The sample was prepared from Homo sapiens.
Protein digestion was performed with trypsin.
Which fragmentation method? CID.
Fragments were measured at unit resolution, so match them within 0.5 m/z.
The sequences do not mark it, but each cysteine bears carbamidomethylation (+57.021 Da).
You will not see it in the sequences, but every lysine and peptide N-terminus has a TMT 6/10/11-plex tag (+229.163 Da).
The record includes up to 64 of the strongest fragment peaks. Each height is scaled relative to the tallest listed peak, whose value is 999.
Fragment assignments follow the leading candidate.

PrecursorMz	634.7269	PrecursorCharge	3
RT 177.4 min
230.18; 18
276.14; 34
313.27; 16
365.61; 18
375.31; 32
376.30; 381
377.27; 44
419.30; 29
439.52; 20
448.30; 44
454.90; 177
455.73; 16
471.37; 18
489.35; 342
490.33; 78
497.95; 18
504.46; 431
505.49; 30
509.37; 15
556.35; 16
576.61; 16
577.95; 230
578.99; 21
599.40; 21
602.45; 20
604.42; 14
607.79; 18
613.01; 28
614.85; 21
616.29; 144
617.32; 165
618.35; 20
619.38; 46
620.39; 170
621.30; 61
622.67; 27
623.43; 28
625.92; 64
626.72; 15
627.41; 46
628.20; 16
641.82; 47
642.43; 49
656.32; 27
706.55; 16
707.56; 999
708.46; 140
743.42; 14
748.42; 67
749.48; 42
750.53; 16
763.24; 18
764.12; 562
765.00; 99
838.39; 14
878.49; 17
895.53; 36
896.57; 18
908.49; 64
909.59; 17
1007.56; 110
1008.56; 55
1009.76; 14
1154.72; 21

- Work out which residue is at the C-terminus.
  Lysine, written K.

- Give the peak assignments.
  y1 = 376.30; y2 = 489.35; y3 = 620.39; y4 = 748.42; y5 = 895.53; y5++ = 448.30; b4 = 627.41; b6++ = 419.30; b7 = 908.49; b7++ = 454.90; b8 = 1007.56; b8++ = 504.46; b9 = 1154.72; b9++ = 577.95; b10++ = 641.82; b11++ = 707.56; b12++ = 764.12; a4 = 599.40; y1 iso1 = 377.27; y2 iso1 = 490.33; y3 iso1 = 621.30; y4 iso1 = 749.48; y5 iso1 = 896.57; b7 iso1 = 909.59; b8 iso1 = 1008.56

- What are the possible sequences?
  LNVAPLAVFQMLK
Probability correct: 0.99

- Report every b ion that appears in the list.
  b4, b6, b7, b8, b9, b10, b11 and b12.

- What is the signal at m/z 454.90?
  The peak at m/z 454.90 comes from b7++, that is, the first 7 residues (LNVAPLA), charge 2+.

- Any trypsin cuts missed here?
  None were missed.

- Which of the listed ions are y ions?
  y1, y2, y3, y4 and y5.